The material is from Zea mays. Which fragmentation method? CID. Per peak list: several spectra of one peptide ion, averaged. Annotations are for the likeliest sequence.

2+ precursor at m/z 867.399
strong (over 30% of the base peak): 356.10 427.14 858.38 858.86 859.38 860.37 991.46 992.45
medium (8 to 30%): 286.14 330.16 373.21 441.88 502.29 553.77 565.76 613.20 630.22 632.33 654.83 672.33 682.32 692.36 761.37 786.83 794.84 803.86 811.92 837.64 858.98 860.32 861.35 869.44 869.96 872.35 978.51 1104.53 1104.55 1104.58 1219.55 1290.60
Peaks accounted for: y5 (632.33) | y6 (761.37) | y8 (991.46) | y9 (1104.55) | y10 (1219.55) | y11 (1290.60) | b6 (630.22) | b8 (872.35) | y14-NH3^2 (794.84) | b3-NH3 (356.10) | b4-NH3 (427.14) | b6-NH3 (613.20) | p-H2O^2 (858.38) | p-NH3^2 (858.86)
Proposed sequence: QDEAADIETEMKPEK (99%)
Calculated monoisotopic mass: 1732.7825 Da | Cleavages seen: 7 of 14 | Order not fixed by the main ion series: Q1-A4, M11-K15